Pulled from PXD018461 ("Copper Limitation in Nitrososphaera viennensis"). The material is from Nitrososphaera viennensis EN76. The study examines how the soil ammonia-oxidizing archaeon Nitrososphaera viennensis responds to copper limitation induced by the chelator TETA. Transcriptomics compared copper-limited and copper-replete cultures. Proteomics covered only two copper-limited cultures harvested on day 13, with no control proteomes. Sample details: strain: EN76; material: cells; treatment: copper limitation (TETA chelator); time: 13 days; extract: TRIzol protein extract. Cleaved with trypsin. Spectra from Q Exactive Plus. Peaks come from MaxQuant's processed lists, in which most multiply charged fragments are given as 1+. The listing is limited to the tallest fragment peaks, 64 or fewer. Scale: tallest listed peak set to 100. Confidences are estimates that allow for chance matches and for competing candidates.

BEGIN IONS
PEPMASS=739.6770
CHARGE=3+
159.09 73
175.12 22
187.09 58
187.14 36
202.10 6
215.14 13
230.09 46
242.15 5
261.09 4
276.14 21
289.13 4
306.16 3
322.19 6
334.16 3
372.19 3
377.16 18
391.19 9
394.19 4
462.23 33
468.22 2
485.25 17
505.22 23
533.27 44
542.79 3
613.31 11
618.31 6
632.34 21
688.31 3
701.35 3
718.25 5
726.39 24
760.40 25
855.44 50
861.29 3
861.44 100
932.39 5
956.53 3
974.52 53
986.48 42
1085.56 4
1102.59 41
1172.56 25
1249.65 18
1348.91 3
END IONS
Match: TLSAAEDEDIWMELQYFR (99%)
Elemental formula: C99H145N23O33S | Theoretical neutral mass: 2216.0096 Da | Backbone bonds with an ion: 11 of 17 | Source protein: DUF1428 domain-containing protein (NVIE_014490, A0A060HK66) | Protein positions: 75-92 | Taxon: Nitrososphaera viennensis | Observed mass: 2216.009 Da | Residues whose order the peaks leave open: T1-L2, S3-D7, E8-D9
Identified fragments: 175.12 (y1), 322.19 (y2), 485.25 (y3), 613.31 (y4), 726.39 (y5), 855.44 (y6), 986.48 (y7), 1172.56 (y8), 215.14 (b2), 688.31 (b7), 932.39 (b9), 468.22 (y3-NH3), 187.14 (a2), 159.09 (immonium W)